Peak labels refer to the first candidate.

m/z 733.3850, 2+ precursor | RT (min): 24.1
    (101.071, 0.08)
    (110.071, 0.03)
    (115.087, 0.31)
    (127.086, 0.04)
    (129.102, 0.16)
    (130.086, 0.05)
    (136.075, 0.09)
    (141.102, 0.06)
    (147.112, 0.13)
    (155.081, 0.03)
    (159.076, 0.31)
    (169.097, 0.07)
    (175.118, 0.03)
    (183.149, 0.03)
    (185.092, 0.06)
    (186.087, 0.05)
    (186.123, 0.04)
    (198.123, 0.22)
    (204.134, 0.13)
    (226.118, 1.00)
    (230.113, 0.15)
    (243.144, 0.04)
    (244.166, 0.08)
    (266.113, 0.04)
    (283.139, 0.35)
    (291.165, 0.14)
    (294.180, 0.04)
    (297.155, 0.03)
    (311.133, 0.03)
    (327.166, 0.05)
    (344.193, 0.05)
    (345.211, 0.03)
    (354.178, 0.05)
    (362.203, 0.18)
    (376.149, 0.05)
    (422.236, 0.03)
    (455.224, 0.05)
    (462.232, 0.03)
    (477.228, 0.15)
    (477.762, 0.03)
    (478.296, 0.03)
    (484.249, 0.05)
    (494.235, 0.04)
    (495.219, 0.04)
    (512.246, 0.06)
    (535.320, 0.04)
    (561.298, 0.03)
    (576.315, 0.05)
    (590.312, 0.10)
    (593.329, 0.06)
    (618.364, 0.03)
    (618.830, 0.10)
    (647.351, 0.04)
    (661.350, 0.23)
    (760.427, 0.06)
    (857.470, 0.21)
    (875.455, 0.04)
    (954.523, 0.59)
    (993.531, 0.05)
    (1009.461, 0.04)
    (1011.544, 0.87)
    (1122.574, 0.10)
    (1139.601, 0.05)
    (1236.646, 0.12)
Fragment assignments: 147.112 = y(1) +K | 204.134 = y(2) +G | 291.165 = y(3) +S | 362.203 = y(4) +A | 477.228 = y(5) +D | 590.312 = y(6) +L | 661.350 = y(7) +A | 857.470 = y(9) +PV | 954.523 = y(10) +P | 477.762 = y(10)(2+) | 1011.544 = y(11) +G | 1139.601 = y(12) +Q | 1236.646 = y(13) +P | 618.830 = y(13)(2+) | 159.076 = b(2) +TG | 230.113 = b(3) +A | 327.166 = b(4) +P | 455.224 = b(5) +Q | 512.246 = b(6) +G | 129.102 = y(1)-H2O | 130.086 = y(1)-NH3 | 186.123 = y(2)-H2O | 344.193 = y(4)-H2O | 993.531 = y(11)-H2O | 1122.574 = y(12)-NH3 | 561.298 = y(12)-H2O(2+) | 494.235 = b(6)-H2O | 495.219 = b(6)-NH3 | 484.249 = a(6) | 127.086 = int GP-CO | 141.102 = int AP-CO | 155.081 = int GP | 169.097 = int AP | 186.087 = int QG | 198.123 = int PQ-CO | 226.118 = int PQ | 283.139 = int PQG | 294.180 = int PPV | 297.155 = int APQ | 354.178 = int GAPQ | 576.315 = int PQGPPV | 593.329 = int PPVALD | 101.071 = immonium Q
Match: TGAPQGPPVALDASGK
Chance of being right: 99%
Monoisotopic mass: 1464.7573 Da
Error: -1.2 ppm
Backbone bonds with an ion: 13 of 15
Protein: SURP motif domain-containing protein (PCOR1329_LOCUS84960, A0ABN9YDP5)
Neutral mass: 1464.755 Da

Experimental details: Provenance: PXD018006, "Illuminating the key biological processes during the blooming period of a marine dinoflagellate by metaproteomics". This one is from Prorocentrum donghaiense. Recorded for this sample: material: cells (field phytoplankton); setting: coastal sea, dinoflagellate bloom area; extract: tryptic peptides, high-pH reversed-phase fraction. Peptides were generated by digestion with trypsin. The fragmentation method was HCD, and the measurements were made on Q Exactive HF.